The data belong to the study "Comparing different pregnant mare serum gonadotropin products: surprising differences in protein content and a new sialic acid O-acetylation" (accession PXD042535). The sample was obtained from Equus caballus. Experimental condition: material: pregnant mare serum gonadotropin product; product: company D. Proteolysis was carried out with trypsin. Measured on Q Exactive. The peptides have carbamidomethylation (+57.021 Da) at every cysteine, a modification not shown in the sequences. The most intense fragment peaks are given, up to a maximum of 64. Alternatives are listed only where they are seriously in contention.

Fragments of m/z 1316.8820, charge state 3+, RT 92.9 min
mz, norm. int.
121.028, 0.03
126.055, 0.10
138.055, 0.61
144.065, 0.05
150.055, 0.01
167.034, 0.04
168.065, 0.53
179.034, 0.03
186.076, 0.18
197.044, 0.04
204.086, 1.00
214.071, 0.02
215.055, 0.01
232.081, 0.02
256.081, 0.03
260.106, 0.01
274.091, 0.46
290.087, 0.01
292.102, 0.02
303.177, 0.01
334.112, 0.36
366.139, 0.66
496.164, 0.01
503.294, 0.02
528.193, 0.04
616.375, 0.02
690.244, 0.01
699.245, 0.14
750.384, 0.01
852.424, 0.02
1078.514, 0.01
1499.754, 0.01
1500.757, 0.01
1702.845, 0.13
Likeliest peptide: CVYN[Glycan:HexNAc6Hex4NeuAc2]FSILTVQR (prob. 90%)
Elemental formula: C161H258N26O85S
Monoisotopic mass: 3947.6386 Da
Error: -3.7 ppm
Explained intensity: 81%
Cleavages seen: 4 of 11
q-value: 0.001
Observed mass: 3947.624 Da
Order not fixed by the main ion series: C1-V2, Y3-I7, T9-V10, Q11-R12
Fragment matches:
204.086 HexNAc
366.139 HexHexNAc
138.055 HexNAc fragment
168.065 HexNAc-2H2O
274.091 NeuAc-H2O
186.076 HexNAc-H2O
1702.845 Y1
144.065 HexNAc fragment
528.193 Hex2HexNAc
292.102 NeuAc
503.294 y4
616.375 y5
1500.757 Y0 isotope
1499.754 Y0
303.177 y2
750.384 Y0 2+
260.106 b2